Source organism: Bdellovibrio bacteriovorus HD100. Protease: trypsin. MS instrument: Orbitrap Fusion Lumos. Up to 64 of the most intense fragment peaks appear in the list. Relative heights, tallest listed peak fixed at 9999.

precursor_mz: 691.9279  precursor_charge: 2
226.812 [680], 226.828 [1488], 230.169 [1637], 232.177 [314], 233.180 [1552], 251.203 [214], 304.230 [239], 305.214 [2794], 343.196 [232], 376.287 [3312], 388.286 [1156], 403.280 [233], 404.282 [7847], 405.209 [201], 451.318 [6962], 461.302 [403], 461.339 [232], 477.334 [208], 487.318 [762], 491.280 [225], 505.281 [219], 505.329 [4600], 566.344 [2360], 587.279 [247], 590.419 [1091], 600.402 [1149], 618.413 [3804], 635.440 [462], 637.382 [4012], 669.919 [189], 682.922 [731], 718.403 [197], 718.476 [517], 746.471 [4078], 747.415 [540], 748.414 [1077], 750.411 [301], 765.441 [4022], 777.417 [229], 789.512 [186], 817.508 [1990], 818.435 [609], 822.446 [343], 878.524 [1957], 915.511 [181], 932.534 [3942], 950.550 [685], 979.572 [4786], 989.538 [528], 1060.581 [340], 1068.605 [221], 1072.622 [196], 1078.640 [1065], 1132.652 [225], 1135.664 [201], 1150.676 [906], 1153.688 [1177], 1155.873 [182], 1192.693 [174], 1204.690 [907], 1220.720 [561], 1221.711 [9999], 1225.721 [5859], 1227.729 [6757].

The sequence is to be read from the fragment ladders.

A precursor at m/z 691.9279 with charge 2+ means a neutral mass of 1381.841 Da.

y series read C-terminus first; origin at water plus a proton (19.018):
y1 451.318: +432.300 = K(+304.21)
y2 566.344: +115.026 = D
y3 637.382: +71.038 = A
y4 765.441: +128.059 = Q
y5 878.524: +113.083 = L/I
y6 979.572: +101.048 = T
From the last y ion up to MH+: 403.28 = V with the terminal +304.21

Reading from the N-terminal end, the b series starts at a proton (1.007):
b1 404.282: +403.275 = V with the terminal +304.21
b2 505.329: +101.047 = T
b3 618.413: +113.084 = L/I
b4 746.471: +128.058 = Q
b5 817.508: +71.037 = A
b6 932.534: +115.026 = D
What is left from the last b ion to MH+ less water: 432.30 = K(+304.21)

The peptide in the match is (tmtpro)-VTIQADK(tmtpro), at 1381.843 Da by calculation. The mass differences alone cannot distinguish L from I.

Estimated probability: 99%
Explained peaks: 404.282 is b1, 451.318 is y1, 979.572 is y6, 505.329 is b2, 746.471 is b4, 765.441 is y4, 637.382 is y3, 932.534 is b6, 618.413 is b3, 376.287 is a1, 305.214 is intact tag, 566.344 is y2, 817.508 is b5, 878.524 is y5, 600.402 is b3-H2O, 590.419 is a3, 748.414 is y4-NH3, 487.318 is b2-H2O, 682.922 is precursor-H2O^2+, 718.476 is a4, 343.196 is int(TIQ), 477.334 is a2, 789.512 is a5, 915.511 is b6-NH3